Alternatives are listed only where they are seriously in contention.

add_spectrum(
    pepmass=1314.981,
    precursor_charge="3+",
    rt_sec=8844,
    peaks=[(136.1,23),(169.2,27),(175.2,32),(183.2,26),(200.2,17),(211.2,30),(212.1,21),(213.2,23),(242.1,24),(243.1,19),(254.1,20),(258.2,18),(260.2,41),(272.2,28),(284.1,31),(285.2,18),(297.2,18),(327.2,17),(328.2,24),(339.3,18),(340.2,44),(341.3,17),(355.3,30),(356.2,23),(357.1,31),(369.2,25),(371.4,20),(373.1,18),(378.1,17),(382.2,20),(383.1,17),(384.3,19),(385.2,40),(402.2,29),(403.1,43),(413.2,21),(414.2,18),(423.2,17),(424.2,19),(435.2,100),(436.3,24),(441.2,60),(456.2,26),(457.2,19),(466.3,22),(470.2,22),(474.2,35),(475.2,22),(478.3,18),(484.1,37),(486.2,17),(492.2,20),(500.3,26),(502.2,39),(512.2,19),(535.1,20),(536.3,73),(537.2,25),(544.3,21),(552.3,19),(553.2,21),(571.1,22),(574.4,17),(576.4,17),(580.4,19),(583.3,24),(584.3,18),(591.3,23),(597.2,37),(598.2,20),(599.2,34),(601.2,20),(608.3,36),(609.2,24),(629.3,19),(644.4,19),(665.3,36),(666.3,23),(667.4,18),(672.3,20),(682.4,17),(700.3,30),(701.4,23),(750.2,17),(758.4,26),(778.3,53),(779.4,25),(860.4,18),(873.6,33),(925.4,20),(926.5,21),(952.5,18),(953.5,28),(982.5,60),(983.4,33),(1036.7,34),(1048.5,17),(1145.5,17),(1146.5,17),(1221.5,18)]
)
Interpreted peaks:
435.2  y3+
536.3  y4+
982.5  y8+
778.3  y6+
260.2  b2+
665.3  y5+
599.2  b5+
175.2  y1+
357.1  b3+
700.3  b6+
537.2  y4+ M+1
779.4  y6+ M+1
436.3  y3+ M+1
136.1  immonium Y
470.2  b4+
926.5  b8+ or y15++
672.3  a6+
925.4  y7+
1145.5  y9+
Suggested sequence: VC[Carbamidomethyl]PIETPEGPNIGLINSLSVYAQTNEYGFLETPYR via the M+1 peak (fairly confident)
PTMs: carbamidomethylation on C2
Molecular formula: C177H269N43O57S
Theoretical neutral mass: 3940.9193 Da
Bond coverage: 13 of 34
Stretches of unproven order: V1-C2, P7-E26, P33-Y34

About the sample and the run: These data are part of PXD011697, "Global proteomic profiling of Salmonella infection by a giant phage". Sample from Salmonella phage SPN3US. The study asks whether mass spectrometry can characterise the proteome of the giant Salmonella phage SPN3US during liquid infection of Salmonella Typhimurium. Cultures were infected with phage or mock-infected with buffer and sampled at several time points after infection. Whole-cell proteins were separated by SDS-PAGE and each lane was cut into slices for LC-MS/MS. The sample: material: cells; medium: M9CA medium with glucose. Peptides were produced with trypsin as the protease. These spectra were measured on Orbitrap Fusion Lumos. Fragment m/z values are accurate only to about 0.5.